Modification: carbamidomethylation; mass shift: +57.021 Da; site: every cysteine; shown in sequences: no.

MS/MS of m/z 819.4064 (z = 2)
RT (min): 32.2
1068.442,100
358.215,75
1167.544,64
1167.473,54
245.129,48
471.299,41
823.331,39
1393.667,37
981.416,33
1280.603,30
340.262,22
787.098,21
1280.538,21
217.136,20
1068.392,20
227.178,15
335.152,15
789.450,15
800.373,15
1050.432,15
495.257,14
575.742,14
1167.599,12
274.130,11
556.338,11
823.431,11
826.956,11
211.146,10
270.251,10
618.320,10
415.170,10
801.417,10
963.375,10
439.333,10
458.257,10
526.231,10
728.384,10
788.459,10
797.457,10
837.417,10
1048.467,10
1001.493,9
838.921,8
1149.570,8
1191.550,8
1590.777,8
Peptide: MILIVSGTPFEDCR (confidence 99%)
Modifications: only the fixed ones | Share of listed intensity explained: 52% | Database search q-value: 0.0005 | Observed mass: 1636.798 Da
Assignments:
ion	m/z
a2	217.136
b2	245.129
y2	335.152
internal ILI	340.262
b3	358.215
b4	471.299
y10-NH3^2	575.742
b8-H2O	797.457
y6	823.331
y8	981.416
y9-H2O	1050.432
y9	1068.442
y11	1280.603
y12	1393.667

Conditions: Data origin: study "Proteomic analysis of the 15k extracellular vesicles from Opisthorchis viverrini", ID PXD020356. The sample comes from Opisthorchis viverrini. Sample details: material: extracellular vesicles pelleting at 15,000 g (microvesicles); extract: EV cargo (luminal) proteins. Enzymatic digestion was performed using trypsin. Instrument for these spectra: TripleTOF 6600.